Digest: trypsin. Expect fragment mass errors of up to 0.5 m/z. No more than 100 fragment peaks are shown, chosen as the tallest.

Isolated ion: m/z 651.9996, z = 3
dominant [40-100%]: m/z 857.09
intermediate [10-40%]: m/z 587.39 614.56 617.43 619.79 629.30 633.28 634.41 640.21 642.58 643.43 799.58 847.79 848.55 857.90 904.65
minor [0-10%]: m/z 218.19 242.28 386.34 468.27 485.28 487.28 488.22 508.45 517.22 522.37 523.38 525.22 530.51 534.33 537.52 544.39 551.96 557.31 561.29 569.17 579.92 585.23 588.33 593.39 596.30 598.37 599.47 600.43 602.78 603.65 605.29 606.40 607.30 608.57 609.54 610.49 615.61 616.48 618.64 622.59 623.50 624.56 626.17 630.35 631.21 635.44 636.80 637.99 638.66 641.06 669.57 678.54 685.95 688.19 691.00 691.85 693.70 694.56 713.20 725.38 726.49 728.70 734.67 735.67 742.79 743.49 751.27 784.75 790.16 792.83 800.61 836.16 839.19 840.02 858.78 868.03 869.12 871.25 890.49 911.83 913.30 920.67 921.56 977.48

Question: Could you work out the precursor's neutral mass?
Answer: The neutral mass is 1952.977 Da, from (m/z − 1.00728) × 3.

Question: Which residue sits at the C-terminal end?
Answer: The residue is lysine (K).

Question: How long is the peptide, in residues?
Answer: Number of residues: 16.

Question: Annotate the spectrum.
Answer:
485.28	y4
799.58	y13++
857.09	y14++
242.28	b2
599.47	b5
904.65	b15++
614.56	y10++ or y15+++
847.79	b14++ or y14-H2O++

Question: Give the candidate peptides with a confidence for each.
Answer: LKDIEQNIEKEEHSNK (99%)

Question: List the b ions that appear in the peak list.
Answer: b2, b5 and b15.

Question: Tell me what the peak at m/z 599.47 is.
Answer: What appears at m/z 599.47 is b5, namely the first 5 residues (LKDIE), charge 1+.